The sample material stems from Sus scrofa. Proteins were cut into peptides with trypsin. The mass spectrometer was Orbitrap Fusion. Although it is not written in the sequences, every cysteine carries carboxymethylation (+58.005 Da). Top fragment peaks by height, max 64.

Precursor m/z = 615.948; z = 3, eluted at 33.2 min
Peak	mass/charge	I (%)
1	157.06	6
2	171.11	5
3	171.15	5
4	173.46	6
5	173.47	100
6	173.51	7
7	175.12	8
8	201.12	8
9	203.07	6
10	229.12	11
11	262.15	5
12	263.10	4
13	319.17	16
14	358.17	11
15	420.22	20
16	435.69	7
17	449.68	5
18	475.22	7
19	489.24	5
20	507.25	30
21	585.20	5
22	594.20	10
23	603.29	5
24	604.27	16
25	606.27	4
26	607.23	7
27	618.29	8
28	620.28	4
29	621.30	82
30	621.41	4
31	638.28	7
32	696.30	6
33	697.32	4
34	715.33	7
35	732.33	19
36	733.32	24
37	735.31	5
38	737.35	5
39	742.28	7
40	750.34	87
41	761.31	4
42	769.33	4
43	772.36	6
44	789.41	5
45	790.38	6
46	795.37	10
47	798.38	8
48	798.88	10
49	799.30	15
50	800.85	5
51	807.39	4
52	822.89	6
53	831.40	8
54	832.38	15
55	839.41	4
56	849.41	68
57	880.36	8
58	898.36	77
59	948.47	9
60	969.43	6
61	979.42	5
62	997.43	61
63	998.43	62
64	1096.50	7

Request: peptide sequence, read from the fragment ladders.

Precursor (3+) at m/z 615.948: neutral mass 1844.822 Da.

y series, reading in from the C-terminus, initial value water plus a proton (19.018):
y1 175.12: +156.10 = R
y2 262.15: +87.03 = S
y3 319.17: +57.02 = G
y4 420.22: +101.05 = T
y5 507.25: +87.03 = S
y6 621.30: +114.05 = N
y7 750.34: +129.04 = E
y8 849.41: +99.07 = V
y9 948.47: +99.06 = V
Delta mass, final y ion to intact peptide (MH+): 897.36 = an unread stretch

From a start of one proton (1.007), the b ions read from the N-terminal end:
b2 203.07: +202.06 = a gap that could be A + M, or D + S
b ion 475.22: +272.15 = an unread stretch
b ion 638.28: +163.06 = Y
b ion 799.30: +161.02 = C(+58.01)
b ion 898.36: +99.06 = V
b ion 997.43: +99.07 = V
b ion 1096.50: +99.07 = V

So far the sequence reads [gap 202.06][gap 272.15]YCVVVENSTGSR, with masses in place of the unread parts.

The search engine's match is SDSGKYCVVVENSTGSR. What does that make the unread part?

Gap 202.06 -> SD (202.059)
Gap 272.15 -> SGK (272.148)
Whole peptide: calculated 1844.821 Da, measured 1844.822.

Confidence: very strong, 99%
Identified fragments:
175.12: y1
201.12: int. VE-CO
203.07: b2
229.12: int. VE
262.15: y2
319.17: y3
420.22: y4
449.68: b8 2+
475.22: b5
489.24: y5-H2O
507.25: y5
603.29: y6-H2O
604.27: y6-NH3
621.30: y6
638.28: b6
732.33: y7-H2O
733.32: y7-NH3
750.34: y7
799.30: b7
831.40: y8-H2O
832.38: y8-NH3
849.41: y8
880.36: b8-H2O
898.36: b8
948.47: y9
979.42: b9-H2O
997.43: b9
998.43: b9 13C
1096.50: b10